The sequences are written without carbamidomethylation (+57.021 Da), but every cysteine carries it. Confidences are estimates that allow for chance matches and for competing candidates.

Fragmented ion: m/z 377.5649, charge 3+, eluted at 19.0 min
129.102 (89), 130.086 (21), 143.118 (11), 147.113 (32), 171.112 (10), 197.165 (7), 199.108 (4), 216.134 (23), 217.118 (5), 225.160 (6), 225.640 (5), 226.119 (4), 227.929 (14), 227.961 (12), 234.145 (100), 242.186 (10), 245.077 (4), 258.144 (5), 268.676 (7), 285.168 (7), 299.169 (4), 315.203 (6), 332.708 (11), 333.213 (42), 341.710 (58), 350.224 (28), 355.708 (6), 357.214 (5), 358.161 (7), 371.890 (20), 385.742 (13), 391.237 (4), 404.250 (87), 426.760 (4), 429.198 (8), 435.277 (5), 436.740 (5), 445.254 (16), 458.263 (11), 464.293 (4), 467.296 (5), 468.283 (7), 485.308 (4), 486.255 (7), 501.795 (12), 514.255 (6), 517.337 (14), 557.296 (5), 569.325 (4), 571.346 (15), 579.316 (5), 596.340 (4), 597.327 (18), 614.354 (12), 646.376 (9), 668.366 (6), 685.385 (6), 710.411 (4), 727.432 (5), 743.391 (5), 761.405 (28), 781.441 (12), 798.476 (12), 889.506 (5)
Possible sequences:
#1 KLKDELAVSK: secure, 99%
Share of listed intensity explained: 74% | Bonds covered: 9 of 9 | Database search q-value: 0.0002 | Source protein: B-cell receptor-associated protein (Bcap31, A0AAX6SFM9) | Taxon: Heterocephalus glaber | Neutral mass: 1129.673 Da | Order not fixed by the main ion series: none
Peak identities: y1 at 147.113 | y2 at 234.145 | y3 at 333.213 | y4 at 404.250 | y5 at 517.337 | y6 at 646.376 | y7 at 761.405 | y8 at 889.506 | y8^2 at 445.254 | y9^2 at 501.795 | b2 at 242.186 | b4 at 485.308 | b5 at 614.354 | b6 at 727.432 | b7 at 798.476 | y1-18 at 129.102 | y1-17 at 130.086 | y2-18 at 216.134 | y2-17 at 217.118 | y3-18 at 315.203 | y7-18 at 743.391 | y8-17^2 at 436.740 | b2-17 at 225.160 | b4-18 at 467.296 | b4-17 at 468.283 | b5-18 at 596.340 | b5-17 at 597.327 | b5-17^2 at 299.169 | b6-17 at 710.411 | b6-17^2 at 355.708 | b7-17 at 781.441 | precursor-17^3 at 371.890 | AV-28 internal at 143.118 | AV internal at 171.112 | DE internal at 245.077 | AVS internal at 258.144 | LKD internal at 357.214 | DEL internal at 358.161 | DELA internal at 429.198 | LKDE internal at 486.255

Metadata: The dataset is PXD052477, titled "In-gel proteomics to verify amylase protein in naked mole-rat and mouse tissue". Species listed for the study: Mus musculus and Heterocephalus glaber. Tissue homogenized in RIPA, SDS-PAGE, gel bands (22-65 kDa) excised, reduced, alkylated, trypsin digested, StageTip cleanup; nanoLC C18 on Orbitrap Exploris 480 with FAIMS (-40/-60 V), DDA top 12. Sample details: extract: in-gel tryptic digest. Peptides were generated by digestion with trypsin. MS instrument: Orbitrap Exploris 480 | fragmentation: HCD.